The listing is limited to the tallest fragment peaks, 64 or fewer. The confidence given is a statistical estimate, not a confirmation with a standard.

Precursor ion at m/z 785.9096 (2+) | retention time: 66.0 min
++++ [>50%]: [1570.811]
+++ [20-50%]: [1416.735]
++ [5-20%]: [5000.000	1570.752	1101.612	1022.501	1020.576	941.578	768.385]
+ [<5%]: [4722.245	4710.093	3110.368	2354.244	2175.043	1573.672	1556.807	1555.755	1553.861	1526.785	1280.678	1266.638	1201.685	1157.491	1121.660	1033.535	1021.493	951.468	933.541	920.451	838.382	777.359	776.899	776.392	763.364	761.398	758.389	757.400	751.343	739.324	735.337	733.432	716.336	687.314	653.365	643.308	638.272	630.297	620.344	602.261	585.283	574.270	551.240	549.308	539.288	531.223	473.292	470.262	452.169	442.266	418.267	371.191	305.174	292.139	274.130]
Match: GPHC(+57.02)VSTVLAMLTGK
Match probability: 99%
Other candidates: nothing close
Mods: carbamidomethylation on C4; Molecular formula: C67H115N19O20S2; Calculated monoisotopic mass: 1569.8007 Da; Backbone bonds with an ion: 12 of 14; Source protein: Uncharacterized protein (EDS130_LOCUS46568, A0A816HPL0); Position in protein: 32-46
Fragment matches:
418.267 y4
549.308 y5
620.344 y6
733.432 y7
933.541 y9
1020.576 y10
1416.735 y13
757.400 y14^2
292.139 b3
452.169 b4
551.240 b5
638.272 b6
739.324 b7
838.382 b8
951.468 b9
1022.501 b10
1266.638 b12
1101.612 y11-18
274.130 b3-18
776.899 precursor-18^2
1570.811 precursor

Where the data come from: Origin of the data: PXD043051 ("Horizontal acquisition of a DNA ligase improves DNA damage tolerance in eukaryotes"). Species of origin: Adineta vaga. Experimental condition: material: whole animal soluble protein extract. The proteins had been digested by trypsin. The experiment used timsTOF Pro as its mass spectrometer.